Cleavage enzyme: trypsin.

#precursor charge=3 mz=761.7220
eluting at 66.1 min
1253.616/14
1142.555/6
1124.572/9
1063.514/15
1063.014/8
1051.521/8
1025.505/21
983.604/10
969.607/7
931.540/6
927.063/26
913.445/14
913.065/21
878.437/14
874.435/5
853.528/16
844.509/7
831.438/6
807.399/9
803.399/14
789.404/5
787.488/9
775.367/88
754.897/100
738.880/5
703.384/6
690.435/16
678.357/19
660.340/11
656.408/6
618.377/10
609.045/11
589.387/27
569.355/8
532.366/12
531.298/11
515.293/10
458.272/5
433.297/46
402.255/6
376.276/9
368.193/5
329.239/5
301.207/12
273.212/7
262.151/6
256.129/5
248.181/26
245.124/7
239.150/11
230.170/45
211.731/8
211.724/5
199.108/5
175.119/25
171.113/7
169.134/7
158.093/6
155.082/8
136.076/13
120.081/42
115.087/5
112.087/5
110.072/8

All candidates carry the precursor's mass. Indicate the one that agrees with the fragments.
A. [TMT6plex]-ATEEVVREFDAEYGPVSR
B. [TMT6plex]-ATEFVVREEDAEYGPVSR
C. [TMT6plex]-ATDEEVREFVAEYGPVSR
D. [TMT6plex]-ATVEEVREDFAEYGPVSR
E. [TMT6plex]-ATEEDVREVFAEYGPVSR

(E)

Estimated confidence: 99%
Assigned peaks:
- imm(R-NH3), 112.087
- imm(F), 120.081
- imm(Y), 136.076
- int. GP, 155.082
- y1-NH3, 158.093
- y1, 175.119
- cleaved tag, 230.170
- y2-NH3, 245.124
- y2, 262.151
- a1, 273.212
- b1, 301.207
- b2, 402.255
- y4, 458.272
- y5, 515.293
- b3, 531.298
- b4, 660.340
- y6, 678.357
- b11²⁺, 738.880
- y13²⁺, 754.897
- b5, 775.367
- b12²⁺, 803.399
- y7, 807.399
- b6, 874.435
- y8, 878.437
- b14²⁺, 913.445
- y9, 1025.505
- y10, 1124.572
- b8-NH3, 1142.555
- y11, 1253.616
Probable second peptide in the scan: [TMT6plex]-VGLK[TMT6plex]NPNRPIASFIFSGPTGVGK[TMT6plex], 4+, precursor 761.71. Ions: y1 376.276, y2 433.297, y3 532.366, y4 589.387, y5 690.435, y6 787.488, y7 844.509, y8 931.540